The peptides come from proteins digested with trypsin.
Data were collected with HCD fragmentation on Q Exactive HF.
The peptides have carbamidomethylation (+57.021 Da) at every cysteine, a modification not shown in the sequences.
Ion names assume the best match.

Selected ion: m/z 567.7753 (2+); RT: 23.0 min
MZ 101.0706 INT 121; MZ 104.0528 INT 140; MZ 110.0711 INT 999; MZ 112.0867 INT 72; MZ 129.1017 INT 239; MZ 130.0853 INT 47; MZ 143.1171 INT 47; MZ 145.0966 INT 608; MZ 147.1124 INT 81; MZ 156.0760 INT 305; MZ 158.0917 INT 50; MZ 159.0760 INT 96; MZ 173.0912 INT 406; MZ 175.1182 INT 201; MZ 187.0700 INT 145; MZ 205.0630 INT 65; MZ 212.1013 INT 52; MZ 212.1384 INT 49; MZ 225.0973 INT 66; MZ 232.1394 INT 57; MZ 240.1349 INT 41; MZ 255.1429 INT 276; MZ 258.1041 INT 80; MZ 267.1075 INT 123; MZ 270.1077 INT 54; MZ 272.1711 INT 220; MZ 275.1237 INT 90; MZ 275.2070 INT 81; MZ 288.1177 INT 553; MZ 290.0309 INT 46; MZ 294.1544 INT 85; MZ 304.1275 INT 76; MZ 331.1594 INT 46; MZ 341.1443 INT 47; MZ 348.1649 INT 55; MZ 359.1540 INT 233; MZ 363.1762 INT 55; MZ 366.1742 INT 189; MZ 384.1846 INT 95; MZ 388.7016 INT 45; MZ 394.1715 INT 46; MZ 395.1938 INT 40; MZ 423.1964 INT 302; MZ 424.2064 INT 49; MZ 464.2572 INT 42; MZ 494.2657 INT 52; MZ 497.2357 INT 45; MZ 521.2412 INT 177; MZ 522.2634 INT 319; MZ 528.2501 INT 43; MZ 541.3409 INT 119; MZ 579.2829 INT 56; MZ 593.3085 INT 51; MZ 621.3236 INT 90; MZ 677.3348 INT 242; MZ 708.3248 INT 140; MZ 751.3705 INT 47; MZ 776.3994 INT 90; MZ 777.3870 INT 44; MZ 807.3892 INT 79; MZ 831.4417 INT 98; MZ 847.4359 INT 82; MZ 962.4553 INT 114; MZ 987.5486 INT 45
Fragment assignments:
156.08: y1 +H
255.14: y2 +V
384.18: y3 +E
521.24: y4 +H
677.33: y6 +GV
776.40: y7 +V
388.70: y7²⁺
847.44: y8 +A
962.46: y9 +D
173.09: b2 +TA
288.12: b3 +D
359.15: b4 +A
751.37: b8
366.17: y3-H2O
270.11: b3-H2O
341.14: b4-H2O
497.24: b6-H2O
145.10: a2
331.16: a4
159.08: int(AD-CO)
187.07: int(AD)
258.10: int(ADA)
267.11: int(HE)
294.15: int(GVH)
423.20: int(GVHE)
110.07: imm(H)
Ranked matches:
  TADAVGVHEVH (90%)
Modifications: none; Chemical formula: C48H75N15O17; Calculated monoisotopic mass: 1133.5465 Da; Explained intensity: 63%; Bonds covered: 8 of 10; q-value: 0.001; Observed mass: 1133.536 Da; Residues the ladder does not order: T1-A2, G6-V7